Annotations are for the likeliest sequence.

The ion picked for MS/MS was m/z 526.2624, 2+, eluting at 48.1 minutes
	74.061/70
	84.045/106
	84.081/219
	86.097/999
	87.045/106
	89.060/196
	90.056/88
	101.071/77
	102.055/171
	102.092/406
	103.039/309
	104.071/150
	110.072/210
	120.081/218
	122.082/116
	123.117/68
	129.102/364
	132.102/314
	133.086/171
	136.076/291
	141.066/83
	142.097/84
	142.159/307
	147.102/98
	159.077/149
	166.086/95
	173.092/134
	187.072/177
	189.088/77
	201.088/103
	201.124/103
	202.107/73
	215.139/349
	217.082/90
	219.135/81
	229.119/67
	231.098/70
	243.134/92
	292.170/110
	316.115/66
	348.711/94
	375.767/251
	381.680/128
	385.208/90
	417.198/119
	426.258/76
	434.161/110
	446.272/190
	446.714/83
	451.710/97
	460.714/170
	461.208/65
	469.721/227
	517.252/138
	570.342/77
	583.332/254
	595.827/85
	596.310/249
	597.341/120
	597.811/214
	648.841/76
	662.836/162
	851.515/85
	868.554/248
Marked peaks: 86.097 [imm(L/I)] | 132.102 [y1] | 583.332 [y5] | 110.072 [imm(H)] | 446.272 [y4] | 102.055 [imm(E)] | 460.714 [b8 2+] | 517.252 [precursor-H2O 2+] | 381.680 [b6 2+] | 417.198 [b7 2+] | 292.170 [y5 2+] | 84.045 [a1] | 201.124 [y2-H2O] | 451.710 [b8-H2O 2+] | 348.711 [y6 2+] | 219.135 [y2] | 101.071 [imm(Q)]
Shortlist:
- [Gln->pyro-Glu]-QEDLHRASL (confidence 0.99)
Formula: C44H70N14O16 | Calculated monoisotopic mass: 1050.5094 Da | Intensity explained: 32% | Cleavages seen: 6 of 8 | Protein's organism: Homo sapiens | Observed mass: 1050.510 Da

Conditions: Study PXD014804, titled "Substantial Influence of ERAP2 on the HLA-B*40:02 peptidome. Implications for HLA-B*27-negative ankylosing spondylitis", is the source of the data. Sample source (organism): Homo sapiens. HLA class I peptides immunopurified from 1x10^9 cells with W6/32 antibody, eluted with 1% TFA, 5 kDa filtered; Reprosil C18-Aqua capillary column, 180 min 7-40% acetonitrile gradient, Q Exactive Plus data-dependent MS/MS. No protease digestion was performed before the peptides were measured. Spectra were acquired by HCD fragmentation.